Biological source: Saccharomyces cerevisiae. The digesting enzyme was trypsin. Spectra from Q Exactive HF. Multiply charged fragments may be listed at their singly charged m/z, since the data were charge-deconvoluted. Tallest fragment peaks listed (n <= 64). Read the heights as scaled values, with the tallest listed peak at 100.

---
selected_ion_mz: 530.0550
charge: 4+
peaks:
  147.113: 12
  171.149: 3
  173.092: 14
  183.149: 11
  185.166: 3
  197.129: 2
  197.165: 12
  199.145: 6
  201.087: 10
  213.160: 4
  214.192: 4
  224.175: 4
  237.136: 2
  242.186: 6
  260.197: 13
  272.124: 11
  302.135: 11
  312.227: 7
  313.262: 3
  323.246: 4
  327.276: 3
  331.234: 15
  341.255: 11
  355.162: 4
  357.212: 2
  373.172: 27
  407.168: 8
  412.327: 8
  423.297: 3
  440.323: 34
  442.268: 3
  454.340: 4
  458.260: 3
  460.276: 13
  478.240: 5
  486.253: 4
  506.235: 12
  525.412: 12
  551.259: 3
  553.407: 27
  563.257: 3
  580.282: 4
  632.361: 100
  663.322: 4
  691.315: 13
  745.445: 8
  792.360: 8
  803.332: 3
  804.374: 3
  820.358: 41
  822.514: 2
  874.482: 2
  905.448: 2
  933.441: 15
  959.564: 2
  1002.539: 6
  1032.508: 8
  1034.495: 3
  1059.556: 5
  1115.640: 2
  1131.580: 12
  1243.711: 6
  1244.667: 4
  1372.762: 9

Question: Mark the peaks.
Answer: 147.113 -> y1 +K, 260.197 -> y2 +I, 331.234 -> y3 +A, 460.276 -> y4 +E, 632.361 -> y6 +TA, 745.445 -> y7 +I, 874.482 -> y8 +E, 1002.539 -> y9 +Q, 242.186 -> b2 +KI, 341.255 -> b3 +V, 440.323 -> b4 +V, 553.407 -> b5 +L, 822.514 -> b8 +PGD, 959.564 -> b9 +H, 1243.711 -> b12 +VGQ, 1372.762 -> b13 +E, 458.260 -> b13³⁺, 442.268 -> y4-H2O, 224.175 -> b2-H2O, 323.246 -> b3-H2O, 423.297 -> b4-NH3, 214.192 -> a2, 313.262 -> a3, 412.327 -> a4, 525.412 -> a5, 171.149 -> int(VV-CO), 173.092 -> int(TA), 185.166 -> int(IV-CO), 199.145 -> int(VV), 201.087 -> int(AE), 213.160 -> int(IV), 237.136 -> int(HV), 272.124 -> int(AEA), 302.135 -> int(TAE), 312.227 -> int(IVV), 373.172 -> int(TAEA), 407.168 -> int(PGDH), 506.235 -> int(PGDHV), 563.257 -> int(PGDHVG)

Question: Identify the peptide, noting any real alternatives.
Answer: KIVVLPGDHVGQEITAEAIK, high

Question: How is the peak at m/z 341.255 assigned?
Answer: m/z 341.255 is labelled b3, which refers to the first 3 residues (KIV), charge 1+.

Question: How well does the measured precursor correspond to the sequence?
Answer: theoretical_mz=530.0546; error=+0.8 ppm.

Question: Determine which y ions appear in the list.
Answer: y1, y2, y3, y4, y6, y7, y8 and y9.